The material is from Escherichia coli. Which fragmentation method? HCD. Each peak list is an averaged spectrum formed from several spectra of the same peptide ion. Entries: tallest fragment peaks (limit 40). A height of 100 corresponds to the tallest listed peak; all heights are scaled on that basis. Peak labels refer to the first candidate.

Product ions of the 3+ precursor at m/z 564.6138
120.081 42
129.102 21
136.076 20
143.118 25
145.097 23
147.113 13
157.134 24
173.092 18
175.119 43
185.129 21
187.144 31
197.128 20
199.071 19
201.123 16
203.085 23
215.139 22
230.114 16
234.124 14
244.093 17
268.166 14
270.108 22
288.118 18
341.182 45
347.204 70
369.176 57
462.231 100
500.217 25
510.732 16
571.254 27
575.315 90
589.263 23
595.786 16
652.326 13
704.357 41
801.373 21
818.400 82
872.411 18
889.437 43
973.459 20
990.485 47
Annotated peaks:
| m/z | ion |
|---|---|
| 175.119 | y1 +R |
| 347.204 | y3 +TA |
| 462.231 | y4 +D |
| 575.315 | y5 +L |
| 704.357 | y6 +E |
| 818.400 | y7 +N |
| 889.437 | y8 +A |
| 990.485 | y9 +T |
| 288.118 | b3 +ESA |
| 589.263 | b6 +VMA |
| 801.373 | y7-NH3 |
| 872.411 | y8-NH3 |
| 973.459 | y9-NH3 |
| 199.071 | b2-H2O |
| 270.108 | b3-H2O |
| 369.176 | b4-H2O |
| 500.217 | b5-H2O |
| 571.254 | b6-H2O |
| 145.097 | int. TA-CO |
| 157.134 | int. AI-CO |
| 173.092 | int. TA |
| 185.129 | int. AI |
| 187.144 | int. IT-CO |
| 197.128 | int. IT-H2O |
| 203.085 | int. MA |
| 215.139 | int. IT |
| 244.093 | int. NE |
Candidate sequences: {"ESAVMAITANELDTAR": "99%"}
Calculated mass: 1690.8196 Da | Protein match: L-arabinose-binding periplasmic protein (araF, P02924)